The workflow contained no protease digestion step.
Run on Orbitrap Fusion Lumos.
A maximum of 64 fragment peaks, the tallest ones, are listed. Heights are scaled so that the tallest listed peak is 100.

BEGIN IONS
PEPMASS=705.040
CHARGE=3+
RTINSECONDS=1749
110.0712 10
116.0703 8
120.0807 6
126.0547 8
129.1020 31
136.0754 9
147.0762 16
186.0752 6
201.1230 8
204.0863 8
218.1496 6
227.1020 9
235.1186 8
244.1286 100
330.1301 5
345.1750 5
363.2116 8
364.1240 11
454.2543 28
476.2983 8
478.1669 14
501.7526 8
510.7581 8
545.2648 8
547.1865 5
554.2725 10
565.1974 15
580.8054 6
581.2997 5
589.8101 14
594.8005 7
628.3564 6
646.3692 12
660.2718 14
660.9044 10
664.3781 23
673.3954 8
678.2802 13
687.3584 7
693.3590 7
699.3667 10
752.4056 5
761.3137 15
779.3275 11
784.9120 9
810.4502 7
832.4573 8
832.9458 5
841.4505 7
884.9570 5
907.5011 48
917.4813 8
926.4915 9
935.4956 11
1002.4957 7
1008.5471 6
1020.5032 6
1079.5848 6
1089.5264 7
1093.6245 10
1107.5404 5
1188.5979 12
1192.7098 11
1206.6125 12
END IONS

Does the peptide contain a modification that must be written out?
Yes. Modification(s): cyclisation to pyroglutamate on the N-terminus.

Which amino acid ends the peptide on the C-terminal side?
Q = glutamine.

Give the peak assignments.
110.0712 is imm. H | 147.0762 is y1 | 201.1230 is internal SI | 227.1020 is y2-NH3 | 235.1186 is internal PH | 244.1286 is y2 | 345.1750 is y3 | 363.2116 is internal PHK | 364.1240 is b3 | 454.2543 is y8++ | 476.2983 is internal PHKL | 478.1669 is b4 | 501.7526 is b9-H2O++ | 510.7581 is b9++ | 545.2648 is b10-H2O++ | 547.1865 is b5-H2O | 554.2725 is b10++ | 565.1974 is b5 | 594.8005 is b11-H2O++ | 660.2718 is b6-H2O | 664.3781 is internal PHKLST | 673.3954 is y6 | 678.2802 is b6 | 699.3667 is precursor-NH3+++ | 761.3137 is b7-H2O | 779.3275 is b7 | 784.9120 is b14++ | 810.4502 is y7 | 832.4573 is b15-H2O++ | 832.9458 is b15-NH3++ | 841.4505 is b15++ | 884.9570 is b16++ | 907.5011 is y8 | 926.4915 is b17-H2O++ | 935.4956 is b17++ | 1002.4957 is b9-H2O | 1020.5032 is b9 | 1089.5264 is b10-H2O | 1107.5404 is b10 | 1188.5979 is b11-H2O | 1206.6125 is b11

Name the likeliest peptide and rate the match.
{"[-17.0265]-QDHNSITKLSVPHKLSTPQ": "99%"}

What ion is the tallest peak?
m/z 244.1286 is labelled y2, which refers to the last 2 residues (PQ), charge 1+.